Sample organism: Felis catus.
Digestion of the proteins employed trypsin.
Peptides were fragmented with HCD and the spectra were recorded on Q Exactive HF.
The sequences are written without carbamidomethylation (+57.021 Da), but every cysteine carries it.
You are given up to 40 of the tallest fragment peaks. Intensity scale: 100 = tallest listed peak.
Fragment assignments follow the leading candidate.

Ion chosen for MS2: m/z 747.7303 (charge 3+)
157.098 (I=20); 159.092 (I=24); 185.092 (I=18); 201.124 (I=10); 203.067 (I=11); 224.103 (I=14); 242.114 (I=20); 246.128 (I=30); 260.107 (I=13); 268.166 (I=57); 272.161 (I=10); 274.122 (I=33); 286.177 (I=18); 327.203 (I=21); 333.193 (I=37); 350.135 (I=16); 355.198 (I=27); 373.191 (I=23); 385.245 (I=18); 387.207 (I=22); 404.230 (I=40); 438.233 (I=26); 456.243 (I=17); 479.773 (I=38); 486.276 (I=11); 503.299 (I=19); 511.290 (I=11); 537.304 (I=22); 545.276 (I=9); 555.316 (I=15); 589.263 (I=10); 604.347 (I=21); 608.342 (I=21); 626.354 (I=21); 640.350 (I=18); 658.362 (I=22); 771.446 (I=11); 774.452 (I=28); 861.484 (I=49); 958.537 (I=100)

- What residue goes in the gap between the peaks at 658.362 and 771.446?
  Between the peaks lies a gap of 113.084, matching leucine or isoleucine (L/I), for which the residue mass is 113.084.

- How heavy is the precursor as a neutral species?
  2240.169 Da, from (m/z − 1.00728) × 3.

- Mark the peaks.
  157.098: internal PS-CO, 159.092: imm. W, 185.092: internal PS, 201.124: internal IS, 203.067: internal SD, 224.103: internal PSG-H2O, 242.114: internal PSG, 246.128: internal CL-CO, 260.107: internal VC, 268.166: b3-H2O, 272.161: internal GLT, 274.122: internal CL, 286.177: b3, 333.193: y2, 350.135: internal SDF, 355.198: internal PSGL, 373.191: internal LVC, 385.245: b4, 387.207: y3-NH3, 404.230: y3, 456.243: internal PSGLT, 479.773: y9 2+, 486.276: y4-NH3, 503.299: y4, 545.276: b5, 555.316: internal PSGLTV, 604.347: y5, 640.350: b6-H2O, 658.362: b6, 771.446: b7, 774.452: y7, 861.484: y8, 958.537: y9

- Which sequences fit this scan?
  ATLVCLISDFYPSGLTVAWK (prob. 99%)

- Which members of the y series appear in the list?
  y2, y3, y4, y5, y7, y8 and y9.